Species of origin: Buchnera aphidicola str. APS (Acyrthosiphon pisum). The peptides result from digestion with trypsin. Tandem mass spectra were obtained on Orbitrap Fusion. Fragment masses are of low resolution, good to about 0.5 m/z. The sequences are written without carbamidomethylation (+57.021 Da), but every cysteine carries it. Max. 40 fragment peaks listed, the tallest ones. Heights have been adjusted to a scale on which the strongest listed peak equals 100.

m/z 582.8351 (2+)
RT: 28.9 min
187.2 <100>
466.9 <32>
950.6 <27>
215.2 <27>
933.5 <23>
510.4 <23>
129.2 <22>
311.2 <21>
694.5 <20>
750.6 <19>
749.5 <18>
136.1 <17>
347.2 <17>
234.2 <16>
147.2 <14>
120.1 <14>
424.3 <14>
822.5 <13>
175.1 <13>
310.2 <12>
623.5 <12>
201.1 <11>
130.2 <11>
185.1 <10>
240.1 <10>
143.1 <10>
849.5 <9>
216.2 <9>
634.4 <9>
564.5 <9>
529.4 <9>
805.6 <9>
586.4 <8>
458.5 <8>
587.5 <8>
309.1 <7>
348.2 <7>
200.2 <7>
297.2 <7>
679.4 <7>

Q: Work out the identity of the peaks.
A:
y1-H2O	129.2
imm. Y	136.1
y1	147.2
a2	187.2
b2	215.2
y2	234.2
y3	347.2
y8-H2O++	466.9
y4	510.4
y5	623.5
y6	694.5
y7-NH3	805.6
y7	822.5
y8-NH3	933.5
y8	950.6

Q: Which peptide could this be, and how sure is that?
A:
* TIQQALYLSK - 99%